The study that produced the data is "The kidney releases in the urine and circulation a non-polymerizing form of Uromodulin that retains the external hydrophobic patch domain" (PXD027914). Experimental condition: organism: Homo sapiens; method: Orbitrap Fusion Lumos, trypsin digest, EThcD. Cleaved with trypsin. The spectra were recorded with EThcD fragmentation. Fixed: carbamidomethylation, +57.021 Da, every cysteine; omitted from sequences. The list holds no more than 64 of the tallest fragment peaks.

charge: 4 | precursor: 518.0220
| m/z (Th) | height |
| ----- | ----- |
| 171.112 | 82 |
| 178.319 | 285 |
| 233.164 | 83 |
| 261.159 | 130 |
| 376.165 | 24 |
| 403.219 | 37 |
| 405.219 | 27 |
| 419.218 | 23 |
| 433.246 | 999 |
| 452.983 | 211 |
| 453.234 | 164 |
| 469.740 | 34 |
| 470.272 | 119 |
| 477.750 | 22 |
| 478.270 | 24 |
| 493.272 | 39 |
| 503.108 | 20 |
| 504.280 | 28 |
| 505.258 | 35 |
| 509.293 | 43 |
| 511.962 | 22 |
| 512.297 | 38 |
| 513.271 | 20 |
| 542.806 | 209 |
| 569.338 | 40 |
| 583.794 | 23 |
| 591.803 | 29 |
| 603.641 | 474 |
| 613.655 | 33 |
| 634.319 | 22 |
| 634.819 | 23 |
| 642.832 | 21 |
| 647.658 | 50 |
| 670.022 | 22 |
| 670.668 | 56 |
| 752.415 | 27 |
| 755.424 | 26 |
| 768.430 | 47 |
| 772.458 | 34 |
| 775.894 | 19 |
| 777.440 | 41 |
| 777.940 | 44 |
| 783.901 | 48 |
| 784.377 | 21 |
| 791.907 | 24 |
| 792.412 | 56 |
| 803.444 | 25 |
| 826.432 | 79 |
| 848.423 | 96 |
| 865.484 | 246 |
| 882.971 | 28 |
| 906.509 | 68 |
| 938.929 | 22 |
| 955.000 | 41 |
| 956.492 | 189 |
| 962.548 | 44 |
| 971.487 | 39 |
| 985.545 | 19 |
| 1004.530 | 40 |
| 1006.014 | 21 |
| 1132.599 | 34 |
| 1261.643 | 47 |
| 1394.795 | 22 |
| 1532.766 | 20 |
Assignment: LFPEWLTIDERPHLM(ox)R (confidence 0.40); LFPEWLTLDERPHLM(ox)R (confidence 0.40); IFPEWLTLDERPHLM(ox)R (confidence 0.15)
Neutral mass: 2068.059 Da
Peak identities, assuming the first:
| m/z | ion |
|---|---|
| 477.750 | y7(2+) |
| 591.803 | y9(2+) |
| 791.907 | y12(2+) |
| 603.641 | y14(3+) |
| 452.983 | y14(4+) |
| 419.218 | z3 |
| 405.219 | z6(2+) |
| 469.740 | z7(2+) |
| 583.794 | z9(2+) |
| 634.319 | z10(2+) |
| 783.901 | z12(2+) |
| 848.423 | z13(2+) |
| 261.159 | b2 |
| 504.280 | c4 |
| 803.444 | c6 |
| 1132.599 | c9 |
| 1261.643 | c10 |
| 826.432 | c13(2+) |
| 882.971 | c14(2+) |
| 956.492 | c15(2+) |
| 233.164 | a2 |
| 453.234 | y14(4+) M+1 |
| 634.819 | z10(2+) M+1 |